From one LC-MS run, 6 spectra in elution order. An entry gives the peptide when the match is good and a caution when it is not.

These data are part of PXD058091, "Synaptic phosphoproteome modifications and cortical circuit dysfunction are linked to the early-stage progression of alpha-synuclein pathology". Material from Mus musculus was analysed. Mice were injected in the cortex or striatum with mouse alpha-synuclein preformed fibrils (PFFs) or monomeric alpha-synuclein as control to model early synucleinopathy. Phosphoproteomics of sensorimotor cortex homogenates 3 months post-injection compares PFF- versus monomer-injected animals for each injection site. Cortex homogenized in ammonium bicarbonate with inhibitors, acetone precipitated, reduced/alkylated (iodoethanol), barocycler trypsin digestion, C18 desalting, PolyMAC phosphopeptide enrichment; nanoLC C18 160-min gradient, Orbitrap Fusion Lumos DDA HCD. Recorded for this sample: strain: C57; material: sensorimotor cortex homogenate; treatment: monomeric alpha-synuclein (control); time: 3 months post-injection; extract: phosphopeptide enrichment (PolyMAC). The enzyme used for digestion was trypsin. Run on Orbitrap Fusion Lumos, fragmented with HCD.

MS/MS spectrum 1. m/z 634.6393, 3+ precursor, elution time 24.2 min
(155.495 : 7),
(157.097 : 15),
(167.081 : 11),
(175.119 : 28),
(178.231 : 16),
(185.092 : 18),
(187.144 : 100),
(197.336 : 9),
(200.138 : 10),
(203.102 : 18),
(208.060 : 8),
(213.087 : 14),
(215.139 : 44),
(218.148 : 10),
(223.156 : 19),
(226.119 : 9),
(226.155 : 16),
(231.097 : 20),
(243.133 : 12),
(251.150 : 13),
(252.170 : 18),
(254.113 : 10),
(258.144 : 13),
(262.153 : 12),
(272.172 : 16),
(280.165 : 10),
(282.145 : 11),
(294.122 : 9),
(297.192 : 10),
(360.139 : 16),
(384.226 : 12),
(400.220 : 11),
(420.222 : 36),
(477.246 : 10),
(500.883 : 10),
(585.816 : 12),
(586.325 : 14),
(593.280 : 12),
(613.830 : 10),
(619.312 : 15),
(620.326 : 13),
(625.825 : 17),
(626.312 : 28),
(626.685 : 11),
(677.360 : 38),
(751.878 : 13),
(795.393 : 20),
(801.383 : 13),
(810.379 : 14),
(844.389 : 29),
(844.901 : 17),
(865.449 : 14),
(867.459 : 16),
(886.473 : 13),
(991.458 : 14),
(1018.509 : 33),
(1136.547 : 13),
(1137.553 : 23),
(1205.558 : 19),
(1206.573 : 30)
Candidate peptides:
#1 TLS[Phospho]PAKSPSSSTGSIASSR as its M+1 isotope (40%)
#2 TLSPAKS[Phospho]PSSSTGSIASSR as its M+1 isotope (40%)
Assignments (first sequence): 187.144 a2 | 215.139 b2 | 677.360 y7 | 420.222 y4 | 1206.573 y13-NH3 | 844.389 b8-H2O | 175.119 y1 | 1137.553 y12+i | 1205.558 y13-H2O | 865.449 y9 | 1136.547 y12 | 751.878 y16-NH3(2+) | 620.326 y6 | 258.144 int. GSI | 262.153 y2 | 384.226 int. PAKS | 400.220 int. KSPS | 297.192 int. PAK

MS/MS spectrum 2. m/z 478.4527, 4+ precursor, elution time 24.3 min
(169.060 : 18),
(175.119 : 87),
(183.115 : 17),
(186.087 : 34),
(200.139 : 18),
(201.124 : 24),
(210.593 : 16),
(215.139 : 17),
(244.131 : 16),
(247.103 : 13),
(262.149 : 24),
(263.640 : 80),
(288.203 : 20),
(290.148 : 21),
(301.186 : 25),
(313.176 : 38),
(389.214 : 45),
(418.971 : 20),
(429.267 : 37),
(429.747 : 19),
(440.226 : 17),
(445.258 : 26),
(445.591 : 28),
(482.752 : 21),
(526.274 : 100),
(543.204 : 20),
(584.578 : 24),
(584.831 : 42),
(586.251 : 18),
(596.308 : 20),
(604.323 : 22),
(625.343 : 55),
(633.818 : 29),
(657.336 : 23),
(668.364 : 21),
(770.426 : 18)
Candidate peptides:
#1 SAKDS[Phospho]DDEEEVVHVDR as its M+1 isotope (50%)
#2 S[Phospho]AKDSDDEEEVVHVDR as its M+1 isotope (40%)
Assignments (first sequence): 526.274 y4 | 175.119 y1 | 263.640 y4(2+) | 625.343 y5 | 389.214 y3 | 313.176 y5(2+) | 584.578 y14(3+) | 290.148 y2 | 482.752 y8-H2O(2+) | 586.251 b6-H3PO4 | 200.139 int. AK | 244.131 int. KD

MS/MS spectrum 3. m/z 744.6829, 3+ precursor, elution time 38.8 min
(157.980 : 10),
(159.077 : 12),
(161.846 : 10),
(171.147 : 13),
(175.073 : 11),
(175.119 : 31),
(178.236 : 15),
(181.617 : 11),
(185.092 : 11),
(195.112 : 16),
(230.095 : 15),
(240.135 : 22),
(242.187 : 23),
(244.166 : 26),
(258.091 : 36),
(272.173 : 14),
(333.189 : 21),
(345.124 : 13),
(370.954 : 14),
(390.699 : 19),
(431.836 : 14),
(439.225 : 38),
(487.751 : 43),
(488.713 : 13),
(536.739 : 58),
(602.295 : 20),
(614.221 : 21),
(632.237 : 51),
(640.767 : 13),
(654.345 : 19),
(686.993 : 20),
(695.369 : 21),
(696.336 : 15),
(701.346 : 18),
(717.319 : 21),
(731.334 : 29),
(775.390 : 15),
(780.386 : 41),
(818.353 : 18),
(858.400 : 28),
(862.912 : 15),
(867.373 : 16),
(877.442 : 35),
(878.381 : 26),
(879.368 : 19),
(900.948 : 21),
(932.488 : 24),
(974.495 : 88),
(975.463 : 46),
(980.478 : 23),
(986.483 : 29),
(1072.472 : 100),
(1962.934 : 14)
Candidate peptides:
#1 SSPC[Carbamidomethyl]STGEILKPPPPS[Phospho]EGSPK (90%)
Molecular formula: C92H151N24O36PS; Calculated mass: 2231.0181 Da; Stretches of unproven order: P3-C4, S5-K11, P14-S16, E17-S19, P20-K21
Assignments: 1072.472 y10 | 974.495 y10-H3PO4 | 536.739 y10(2+) | 632.237 int. PC[Carbamidomethyl]STGE | 487.751 y10-H3PO4(2+) | 780.386 y8-H3PO4 | 439.225 y9-H3PO4(2+) | 258.091 int. PC[Carbamidomethyl] | 877.442 y9-H3PO4 | 858.400 b16(2+) | 244.166 y2 | 878.381 y8 | 242.187 int. LK | 980.478 y19-H3PO4(2+) | 900.948 y17(2+) | 390.699 y8-H3PO4(2+) | 195.112 int. PP | 230.095 int. PC[Carbamidomethyl]-CO | 345.124 int. SPC[Carbamidomethyl] | 159.077 int. TG | 185.092 int. SP | 175.073 b2

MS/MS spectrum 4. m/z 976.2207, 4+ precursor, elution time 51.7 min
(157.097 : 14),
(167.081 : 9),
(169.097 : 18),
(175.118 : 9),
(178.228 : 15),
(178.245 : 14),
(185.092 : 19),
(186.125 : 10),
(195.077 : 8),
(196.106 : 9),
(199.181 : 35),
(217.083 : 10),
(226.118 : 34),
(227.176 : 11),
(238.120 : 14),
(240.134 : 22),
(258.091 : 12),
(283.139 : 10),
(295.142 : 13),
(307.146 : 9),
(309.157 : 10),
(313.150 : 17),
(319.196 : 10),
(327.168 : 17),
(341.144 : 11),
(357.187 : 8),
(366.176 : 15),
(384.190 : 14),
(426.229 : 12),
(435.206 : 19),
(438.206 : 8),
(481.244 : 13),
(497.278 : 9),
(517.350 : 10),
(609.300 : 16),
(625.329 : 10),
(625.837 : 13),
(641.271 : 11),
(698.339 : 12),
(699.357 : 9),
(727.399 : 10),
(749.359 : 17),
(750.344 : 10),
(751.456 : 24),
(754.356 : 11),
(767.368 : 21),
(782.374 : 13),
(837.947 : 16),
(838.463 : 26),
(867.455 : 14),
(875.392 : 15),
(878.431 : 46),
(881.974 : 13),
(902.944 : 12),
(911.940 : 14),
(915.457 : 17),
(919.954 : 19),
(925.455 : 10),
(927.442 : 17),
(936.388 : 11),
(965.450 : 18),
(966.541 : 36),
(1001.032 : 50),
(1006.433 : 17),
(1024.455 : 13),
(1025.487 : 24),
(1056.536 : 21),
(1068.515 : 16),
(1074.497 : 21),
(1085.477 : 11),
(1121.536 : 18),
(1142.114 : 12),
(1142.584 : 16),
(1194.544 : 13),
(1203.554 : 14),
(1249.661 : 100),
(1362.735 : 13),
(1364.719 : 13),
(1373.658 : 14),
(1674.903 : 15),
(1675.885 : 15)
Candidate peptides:
#1 GS[Phospho]PGSIQGTPC[Carbamidomethyl]PGTQLGPQ[Deamidated]PAASPSQLPADQSPHTLRK (70%)
#2 GS[Phospho]PGSIQGTPC[Carbamidomethyl]PGTQLGPQPAASPSQLPADQSPHTLRK as its M+1 isotope (10%)
#3 GS[Phospho]PGSIQGTPC[Carbamidomethyl]PGTQ[Deamidated]LGPQPAASPSQLPADQSPHTLRK (5%)
Assignments (first sequence): 1249.661 y11 | 1001.032 y19(2+) | 966.541 y8 | 751.456 y6 | 240.134 int. PAA | 1056.536 y20-H2O(2+) | 767.368 b9-H3PO4 | 313.150 int. PSQ | 327.168 int. PAAS | 1142.584 y22(2+) | 837.947 y15(2+) | 609.300 b7-H3PO4 | 1674.903 y15 | 1024.455 b11-H3PO4 | 1362.735 y12 | 481.244 b6-H3PO4 | 641.271 int. PC[Carbamidomethyl]PGTQ | 319.196 y5-NH3(2+) | 517.350 y4 | 625.329 y11(2+)

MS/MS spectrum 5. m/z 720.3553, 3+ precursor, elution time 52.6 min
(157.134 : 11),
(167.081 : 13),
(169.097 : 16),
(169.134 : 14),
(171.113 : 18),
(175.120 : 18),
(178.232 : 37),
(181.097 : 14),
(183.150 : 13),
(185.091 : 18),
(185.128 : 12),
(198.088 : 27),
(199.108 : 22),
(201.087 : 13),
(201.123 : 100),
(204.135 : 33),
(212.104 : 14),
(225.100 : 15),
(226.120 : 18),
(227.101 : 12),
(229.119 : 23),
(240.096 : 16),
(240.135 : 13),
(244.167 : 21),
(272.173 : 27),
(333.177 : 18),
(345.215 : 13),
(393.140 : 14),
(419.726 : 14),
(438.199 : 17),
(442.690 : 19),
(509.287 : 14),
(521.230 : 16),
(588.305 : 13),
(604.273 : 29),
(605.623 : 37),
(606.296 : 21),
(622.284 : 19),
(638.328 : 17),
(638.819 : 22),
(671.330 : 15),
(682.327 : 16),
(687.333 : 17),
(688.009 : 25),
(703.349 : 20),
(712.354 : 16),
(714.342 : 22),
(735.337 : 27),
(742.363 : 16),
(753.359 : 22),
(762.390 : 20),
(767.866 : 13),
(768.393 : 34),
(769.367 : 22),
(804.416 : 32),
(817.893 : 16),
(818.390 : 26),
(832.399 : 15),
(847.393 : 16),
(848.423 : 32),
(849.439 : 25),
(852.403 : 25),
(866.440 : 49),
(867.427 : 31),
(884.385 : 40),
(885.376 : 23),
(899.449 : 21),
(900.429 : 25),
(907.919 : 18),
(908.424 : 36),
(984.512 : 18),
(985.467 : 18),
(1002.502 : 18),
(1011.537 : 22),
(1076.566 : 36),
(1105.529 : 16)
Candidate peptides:
#1 ALEQSHSLPLPTPSSTS[Phospho]PTK as its M+1 isotope (25%)
#2 ALEQSHSLPLPTPSS[Phospho]TSPTK as its M+1 isotope (5%)
Assignments (first sequence): 866.440 b8 | 884.385 y8 | 1076.566 b10 | 848.423 b8-H2O | 735.337 b7-H2O | 753.359 b7 | 714.342 prec-NH3(3+) | 703.349 y13(2+) | 442.690 y8(2+) | 984.512 y10-H3PO4 | 345.215 y3 | 185.128 b2 | 157.134 a2

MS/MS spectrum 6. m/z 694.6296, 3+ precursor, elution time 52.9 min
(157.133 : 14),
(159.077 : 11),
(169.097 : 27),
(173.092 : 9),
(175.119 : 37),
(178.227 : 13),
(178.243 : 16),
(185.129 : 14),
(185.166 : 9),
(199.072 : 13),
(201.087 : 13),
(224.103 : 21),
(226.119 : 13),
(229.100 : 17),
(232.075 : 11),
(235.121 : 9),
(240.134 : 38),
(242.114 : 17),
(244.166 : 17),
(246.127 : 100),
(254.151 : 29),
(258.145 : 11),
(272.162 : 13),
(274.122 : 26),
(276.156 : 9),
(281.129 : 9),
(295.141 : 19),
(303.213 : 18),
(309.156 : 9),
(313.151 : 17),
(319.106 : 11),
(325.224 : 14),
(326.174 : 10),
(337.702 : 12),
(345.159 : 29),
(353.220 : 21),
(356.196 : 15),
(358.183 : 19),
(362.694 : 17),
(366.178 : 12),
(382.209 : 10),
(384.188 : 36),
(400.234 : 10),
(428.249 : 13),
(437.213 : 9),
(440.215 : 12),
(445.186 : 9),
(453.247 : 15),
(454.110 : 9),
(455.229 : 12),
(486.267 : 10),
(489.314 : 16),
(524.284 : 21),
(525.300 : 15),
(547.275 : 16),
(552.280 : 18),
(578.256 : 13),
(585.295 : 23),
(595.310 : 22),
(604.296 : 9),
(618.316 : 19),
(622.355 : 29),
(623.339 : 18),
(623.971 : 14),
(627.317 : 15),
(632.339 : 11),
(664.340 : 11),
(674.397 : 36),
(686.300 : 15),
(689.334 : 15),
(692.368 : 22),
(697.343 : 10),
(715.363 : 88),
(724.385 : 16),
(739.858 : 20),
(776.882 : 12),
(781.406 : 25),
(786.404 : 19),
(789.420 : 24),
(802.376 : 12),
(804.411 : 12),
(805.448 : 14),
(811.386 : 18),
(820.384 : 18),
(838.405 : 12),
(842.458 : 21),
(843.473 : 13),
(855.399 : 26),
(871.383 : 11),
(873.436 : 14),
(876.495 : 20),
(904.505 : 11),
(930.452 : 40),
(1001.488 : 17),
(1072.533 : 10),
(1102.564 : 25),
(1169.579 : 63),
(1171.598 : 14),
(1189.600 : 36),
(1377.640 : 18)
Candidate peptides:
#1 C[Carbamidomethyl]LAC[Carbamidomethyl]TGMSMS[Phospho]LDGQSVKR as its M+1 isotope (98%)
Molecular formula: C78H138N25O31PS4; Calculated mass: 2079.8611 Da; Stretches of unproven order: C1-L2, C4-L11, G13-Q14, S15-V16
Assignments: 246.127 a2 | 175.119 y1 | 1189.600 y11-H3PO4 | 674.397 y6 | 345.159 b3 | 855.399 y16-H3PO4(2+) | 274.122 b2 | 1102.564 y10-H3PO4 | 789.420 y7 | 595.310 y11-H3PO4(2+) | 739.858 y14-H3PO4(2+) | 303.213 y2 | 489.314 y4 | 689.334 y13-H3PO4(2+) | 337.702 y6(2+) | 319.106 int. C[Carbamidomethyl]TG | 486.267 y9-H3PO4(2+)